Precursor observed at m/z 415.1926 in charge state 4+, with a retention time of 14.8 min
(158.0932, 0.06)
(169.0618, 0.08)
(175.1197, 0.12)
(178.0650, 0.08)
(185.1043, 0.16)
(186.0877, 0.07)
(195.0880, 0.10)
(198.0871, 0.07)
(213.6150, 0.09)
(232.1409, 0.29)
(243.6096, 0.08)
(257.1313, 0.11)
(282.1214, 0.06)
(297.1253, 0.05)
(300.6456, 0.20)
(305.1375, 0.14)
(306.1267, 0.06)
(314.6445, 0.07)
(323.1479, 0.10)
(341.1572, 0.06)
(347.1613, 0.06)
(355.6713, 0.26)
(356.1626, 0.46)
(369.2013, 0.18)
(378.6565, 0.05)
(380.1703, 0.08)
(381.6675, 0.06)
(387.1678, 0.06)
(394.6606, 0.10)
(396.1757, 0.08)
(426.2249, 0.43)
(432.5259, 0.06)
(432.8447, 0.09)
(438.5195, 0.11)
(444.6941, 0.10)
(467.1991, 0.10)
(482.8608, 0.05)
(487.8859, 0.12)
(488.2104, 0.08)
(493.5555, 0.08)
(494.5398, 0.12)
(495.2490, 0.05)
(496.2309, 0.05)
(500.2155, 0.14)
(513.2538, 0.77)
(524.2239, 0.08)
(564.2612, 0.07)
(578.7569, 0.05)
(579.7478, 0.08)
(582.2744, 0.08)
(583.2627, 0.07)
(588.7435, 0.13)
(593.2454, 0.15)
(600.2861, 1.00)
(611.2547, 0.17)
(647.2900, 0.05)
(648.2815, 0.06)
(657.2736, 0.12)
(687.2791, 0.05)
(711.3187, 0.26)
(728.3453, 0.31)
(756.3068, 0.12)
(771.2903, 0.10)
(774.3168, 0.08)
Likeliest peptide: YGQHGSGSRQSSGHGR
Est. probability: 99%
Theoretical neutral mass: 1656.7465 Da
Mass error: -3.2 ppm
Share of listed intensity explained: 65%
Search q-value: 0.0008
Protein: Hornerin (HRNR, Q86YZ3)
Protein's organism: Homo sapiens
Observed mass: 1656.741 Da
Residues the ladder does not order: Y1-H4, G5-S8
Identified fragments: 158.09 -> y1-NH3 | 175.12 -> y1 | 185.10 -> y3 2+ | 186.09 -> internal-GQ | 195.09 -> internal-HG | 213.62 -> y4 2+ | 232.14 -> y2 | 243.61 -> b4 2+ | 257.13 -> y5 2+ | 282.12 -> internal-HGS | 300.65 -> y6 2+ | 323.15 -> internal-GQH | 355.67 -> y7-H2O 2+ | 356.16 -> y7-NH3 2+ | 369.20 -> y3 | 378.66 -> b8-H2O 2+ | 380.17 -> internal-GQHG | 426.22 -> y4 | 495.25 -> y5-H2O | 496.23 -> y5-NH3 | 513.25 -> y5 | 582.27 -> y6-H2O | 583.26 -> y6-NH3 | 600.29 -> y6 | 711.32 -> y7-NH3 | 728.35 -> y7 | 756.31 -> b8-H2O | 774.32 -> b8

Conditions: Organism(s): Homo sapiens. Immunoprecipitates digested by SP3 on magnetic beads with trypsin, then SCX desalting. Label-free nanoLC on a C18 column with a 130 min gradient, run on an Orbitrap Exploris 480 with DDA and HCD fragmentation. For digestion, trypsin was used. Peptides were fragmented with HCD and the spectra were recorded on Orbitrap Exploris 480.